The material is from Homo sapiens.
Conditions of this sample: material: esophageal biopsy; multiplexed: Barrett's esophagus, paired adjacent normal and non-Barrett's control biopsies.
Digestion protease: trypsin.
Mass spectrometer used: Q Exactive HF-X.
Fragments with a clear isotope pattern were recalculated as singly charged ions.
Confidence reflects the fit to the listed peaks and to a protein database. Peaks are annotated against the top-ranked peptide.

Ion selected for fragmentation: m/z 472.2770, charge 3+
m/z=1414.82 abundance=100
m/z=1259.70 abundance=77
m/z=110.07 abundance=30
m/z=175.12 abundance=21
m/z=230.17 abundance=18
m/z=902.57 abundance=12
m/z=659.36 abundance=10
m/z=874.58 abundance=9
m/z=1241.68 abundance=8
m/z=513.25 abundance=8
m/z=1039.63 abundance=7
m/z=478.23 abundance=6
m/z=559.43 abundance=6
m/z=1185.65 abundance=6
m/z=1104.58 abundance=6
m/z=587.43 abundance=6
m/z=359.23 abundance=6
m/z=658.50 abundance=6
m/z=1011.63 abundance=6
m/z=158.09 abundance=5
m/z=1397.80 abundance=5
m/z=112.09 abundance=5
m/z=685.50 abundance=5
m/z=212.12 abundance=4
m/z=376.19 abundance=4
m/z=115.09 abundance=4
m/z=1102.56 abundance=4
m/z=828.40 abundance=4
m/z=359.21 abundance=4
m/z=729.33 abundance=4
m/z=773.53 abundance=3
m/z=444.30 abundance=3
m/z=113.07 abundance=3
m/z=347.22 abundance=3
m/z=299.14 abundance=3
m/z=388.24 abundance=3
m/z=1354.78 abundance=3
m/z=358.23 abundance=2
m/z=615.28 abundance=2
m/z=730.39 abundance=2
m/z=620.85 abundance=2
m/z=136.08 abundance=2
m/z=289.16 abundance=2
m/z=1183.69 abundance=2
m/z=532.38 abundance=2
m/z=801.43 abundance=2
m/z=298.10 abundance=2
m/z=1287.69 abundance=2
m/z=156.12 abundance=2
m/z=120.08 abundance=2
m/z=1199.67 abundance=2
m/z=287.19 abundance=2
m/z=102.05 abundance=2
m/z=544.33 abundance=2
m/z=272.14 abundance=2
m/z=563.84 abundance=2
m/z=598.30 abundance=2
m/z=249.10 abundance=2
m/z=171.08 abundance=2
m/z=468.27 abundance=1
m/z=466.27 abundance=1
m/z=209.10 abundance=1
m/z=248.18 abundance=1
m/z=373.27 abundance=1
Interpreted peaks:
102.05,E immonium
110.07,H immonium
112.09,R-NH3 immonium
158.09,y1-NH3
175.12,y1
230.17,cleaved tag
272.14,y3-NH3
289.16,y3
376.19,y4
466.27,prec-H2O^3
513.25,y5
559.43,a1
563.84,b6^2
587.43,b1
620.85,b8^2
658.50,a2
729.33,y7
773.53,b3
828.40,y8
874.58,a4
902.57,b4
1011.63,a5
1039.63,b5
1183.69,b7
1414.82,prec
ID: (tmt)-K(tmt)VSEHSGGR
Confidence in the match: 0.99
Competing matches: none
Modifications: a TMT 6/10/11-plex tag on the N-terminus and a TMT 6/10/11-plex tag on K1 | Monoisotopic mass: 1413.8094 Da | Cleavages seen: 8 of 8 | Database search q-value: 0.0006 | Protein match: Thioredoxin domain-containing protein 5 (TXNDC5, Q8NBS9) | Residues: 407-415